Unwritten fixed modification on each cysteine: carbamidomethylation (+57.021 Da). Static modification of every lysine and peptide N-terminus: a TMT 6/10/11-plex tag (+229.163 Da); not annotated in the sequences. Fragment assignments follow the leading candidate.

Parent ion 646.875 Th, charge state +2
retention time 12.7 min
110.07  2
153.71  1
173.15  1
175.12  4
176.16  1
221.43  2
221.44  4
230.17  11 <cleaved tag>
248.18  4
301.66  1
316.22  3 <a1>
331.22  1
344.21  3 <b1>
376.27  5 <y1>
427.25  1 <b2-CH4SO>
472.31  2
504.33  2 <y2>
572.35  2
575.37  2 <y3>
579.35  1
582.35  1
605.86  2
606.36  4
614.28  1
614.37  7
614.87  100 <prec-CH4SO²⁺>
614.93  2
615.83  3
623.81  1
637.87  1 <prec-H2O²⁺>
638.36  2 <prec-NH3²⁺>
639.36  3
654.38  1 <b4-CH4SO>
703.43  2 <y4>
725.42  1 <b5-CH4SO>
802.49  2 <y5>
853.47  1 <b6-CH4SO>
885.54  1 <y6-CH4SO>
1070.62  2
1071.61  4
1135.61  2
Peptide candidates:
  NM(ox)VQAQK: 90%
Monoisotopic mass: 1291.7324 Da; Matched intensity: 70%; Bond coverage: 6 of 6; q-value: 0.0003; Protein match: Adenylate kinase (adk, A0A6P1ZIH6); Species: Oceanidesulfovibrio marinus; Order taken from the database: none

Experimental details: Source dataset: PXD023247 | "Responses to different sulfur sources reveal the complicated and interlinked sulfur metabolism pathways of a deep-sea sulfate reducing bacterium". Organism of origin: Oceanidesulfovibrio marinus. Experimental condition: run type: fraction series; strain: CS1; material: cells. For digestion, trypsin was used. The instrument was Q Exactive Plus, and the fragmentation method was HCD.